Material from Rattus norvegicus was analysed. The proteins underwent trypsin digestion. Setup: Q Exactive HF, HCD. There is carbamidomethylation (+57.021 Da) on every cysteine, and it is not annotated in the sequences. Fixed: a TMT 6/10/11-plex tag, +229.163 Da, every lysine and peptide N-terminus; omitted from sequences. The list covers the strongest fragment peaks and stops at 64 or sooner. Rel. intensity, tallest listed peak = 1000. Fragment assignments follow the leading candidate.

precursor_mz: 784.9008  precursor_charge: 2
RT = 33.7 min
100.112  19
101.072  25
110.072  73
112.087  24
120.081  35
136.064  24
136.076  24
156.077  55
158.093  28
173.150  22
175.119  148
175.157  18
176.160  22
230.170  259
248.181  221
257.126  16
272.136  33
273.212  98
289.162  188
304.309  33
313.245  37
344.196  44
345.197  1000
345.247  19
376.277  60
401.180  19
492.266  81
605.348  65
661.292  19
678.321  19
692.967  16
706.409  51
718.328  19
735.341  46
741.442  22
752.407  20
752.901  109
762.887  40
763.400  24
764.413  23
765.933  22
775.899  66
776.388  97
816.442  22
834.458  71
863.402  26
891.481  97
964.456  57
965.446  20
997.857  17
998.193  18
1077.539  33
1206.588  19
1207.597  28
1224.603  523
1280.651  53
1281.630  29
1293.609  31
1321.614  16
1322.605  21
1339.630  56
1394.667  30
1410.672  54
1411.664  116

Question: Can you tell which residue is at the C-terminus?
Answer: Arginine [R].

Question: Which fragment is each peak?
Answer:
y1 +R	175.119
y2 +N	289.162
y5 +PYE	678.321
y6 +G	735.341
y7 +Q	863.402
y8 +T	964.456
y9 +I	1077.539
y10 +F	1224.603
b1 +N(deam)	345.197
b2 +F	492.266
b3 +I	605.348
b5 +TQ	834.458
b6 +G	891.481
b9 +PYE	1280.651
b10 +N	1394.667
y1-NH3	158.093
y2-NH3	272.136
y3-NH3	401.180
y5-NH3	661.292
y10-H2O	1206.588
b5-H2O	816.442
precursor-H2O²⁺	775.899
precursor-NH3²⁺	776.388
Q immonium	101.072
R-NH3 immonium	112.087
F immonium	120.081
Y immonium	136.076
tag ion	230.170
y10-H2O isotope	1207.597

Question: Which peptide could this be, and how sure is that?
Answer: N(deam)FITQGPYENR
Estimated confidence: secure, 99%

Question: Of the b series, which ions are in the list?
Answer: b1, b2, b3, b5, b6, b9 and b10.

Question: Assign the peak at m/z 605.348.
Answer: The annotation at m/z 605.348 is b3, which stands for the first 3 residues (NFI), charge 1+.